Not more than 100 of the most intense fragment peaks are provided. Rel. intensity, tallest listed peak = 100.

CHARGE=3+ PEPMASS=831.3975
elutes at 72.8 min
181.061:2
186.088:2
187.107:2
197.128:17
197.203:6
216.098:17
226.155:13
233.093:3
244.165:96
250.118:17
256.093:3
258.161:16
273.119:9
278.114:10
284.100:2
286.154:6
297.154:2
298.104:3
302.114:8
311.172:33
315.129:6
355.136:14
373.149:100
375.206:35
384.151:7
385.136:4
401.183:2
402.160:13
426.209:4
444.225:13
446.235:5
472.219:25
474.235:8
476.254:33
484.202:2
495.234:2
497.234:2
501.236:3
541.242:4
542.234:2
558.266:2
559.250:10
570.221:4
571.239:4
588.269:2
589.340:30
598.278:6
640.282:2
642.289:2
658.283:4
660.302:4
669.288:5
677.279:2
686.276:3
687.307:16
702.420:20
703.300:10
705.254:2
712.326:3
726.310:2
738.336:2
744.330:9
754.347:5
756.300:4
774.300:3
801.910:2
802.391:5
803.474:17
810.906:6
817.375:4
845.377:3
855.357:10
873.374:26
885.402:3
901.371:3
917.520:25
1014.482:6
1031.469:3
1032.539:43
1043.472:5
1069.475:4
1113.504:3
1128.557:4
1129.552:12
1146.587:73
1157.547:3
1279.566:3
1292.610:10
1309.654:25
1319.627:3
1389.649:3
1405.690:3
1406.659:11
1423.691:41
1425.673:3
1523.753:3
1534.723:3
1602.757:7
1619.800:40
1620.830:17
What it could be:
1. ADWVSQGEPVNYNDNTLLTMPK - 99%
Calculated monoisotopic mass: 2491.1689 Da
Error: +0.7 ppm
Share of listed intensity explained: 83%
Cleavages seen: 17 of 21
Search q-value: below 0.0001
Organism: Sordaria macrospora
Residues whose order the peaks leave open: A1-W3, P9-V10, P21-K22
Peak labels: 186.09 -> int(QG), 187.11 -> int(VS), 197.13 -> int(PV), 216.10 -> int(SQ), 226.16 -> y2-H2O, 244.17 -> y2, 250.12 -> int(NY-CO), 258.16 -> int(WV-CO), 273.12 -> int(SQG), 278.11 -> int(NY), 286.15 -> int(WV), 302.11 -> int(DW), 311.17 -> int(PVN), 315.13 -> int(QGE), 355.14 -> b3-H2O, 373.15 -> b3, 375.21 -> y3, 401.18 -> int(DWV), 402.16 -> int(SQGE), 444.23 -> a4, 472.22 -> b4, 474.24 -> int(PVNY), 476.25 -> y4, 541.24 -> b5-H2O, 559.25 -> b5, 589.34 -> y5, 669.29 -> b6-H2O, 687.31 -> b6, 702.42 -> y6, 703.30 -> int(PVNYND), 726.31 -> b7-H2O, 744.33 -> b7, 803.47 -> y7, 845.38 -> a8, 855.36 -> b8-H2O, 873.37 -> b8, 917.52 -> y8, 1032.54 -> y9, 1128.56 -> y10-H2O, 1129.55 -> y10-NH3, 1146.59 -> y10, 1292.61 -> y11-NH3, 1309.65 -> y11, 1405.69 -> y12-H2O, 1406.66 -> y12-NH3, 1423.69 -> y12, 1619.80 -> y14

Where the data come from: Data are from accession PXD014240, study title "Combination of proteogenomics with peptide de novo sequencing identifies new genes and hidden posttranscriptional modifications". The sample was prepared from Sordaria macrospora. Recorded for this sample: strain: R19027 (wild type); genotype: wild type; genome: PRJNA391581; material: mycelium; time: 7 days; medium: BMM liquid medium; method: trypsin digestion, pH 8. Digestion was done with trypsin.